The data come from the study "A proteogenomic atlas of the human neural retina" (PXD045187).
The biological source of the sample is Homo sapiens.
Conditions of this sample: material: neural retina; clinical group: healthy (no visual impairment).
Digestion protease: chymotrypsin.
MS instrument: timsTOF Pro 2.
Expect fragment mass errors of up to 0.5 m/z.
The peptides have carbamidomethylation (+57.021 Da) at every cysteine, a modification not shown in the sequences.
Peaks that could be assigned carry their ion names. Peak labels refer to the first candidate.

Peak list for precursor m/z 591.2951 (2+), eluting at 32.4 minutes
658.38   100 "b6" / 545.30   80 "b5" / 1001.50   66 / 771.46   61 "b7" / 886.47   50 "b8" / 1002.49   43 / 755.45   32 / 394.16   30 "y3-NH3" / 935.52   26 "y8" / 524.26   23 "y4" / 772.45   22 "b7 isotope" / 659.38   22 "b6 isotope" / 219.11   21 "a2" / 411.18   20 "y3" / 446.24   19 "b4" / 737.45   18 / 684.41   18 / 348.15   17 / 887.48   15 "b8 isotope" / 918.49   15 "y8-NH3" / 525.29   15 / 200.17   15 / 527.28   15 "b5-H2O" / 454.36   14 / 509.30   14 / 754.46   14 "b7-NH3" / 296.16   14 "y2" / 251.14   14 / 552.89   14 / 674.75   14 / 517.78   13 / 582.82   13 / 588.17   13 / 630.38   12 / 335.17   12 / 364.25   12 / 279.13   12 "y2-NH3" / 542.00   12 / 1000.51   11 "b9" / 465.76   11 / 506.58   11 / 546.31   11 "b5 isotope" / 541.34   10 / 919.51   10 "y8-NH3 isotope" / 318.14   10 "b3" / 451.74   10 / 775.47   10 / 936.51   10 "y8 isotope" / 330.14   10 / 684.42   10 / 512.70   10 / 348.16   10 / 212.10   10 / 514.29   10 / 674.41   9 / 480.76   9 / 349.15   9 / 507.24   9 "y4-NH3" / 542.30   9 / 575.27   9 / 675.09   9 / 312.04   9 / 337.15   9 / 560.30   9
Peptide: DMAKVLLDNY
Confidence: 99%
Other contenders: nothing close
Molecular formula: C52H84N12O17S; Precursor error: -3.5 ppm; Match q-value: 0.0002; Measured neutral mass: 1180.576 Da; Residues whose order the peaks leave open: D1-M2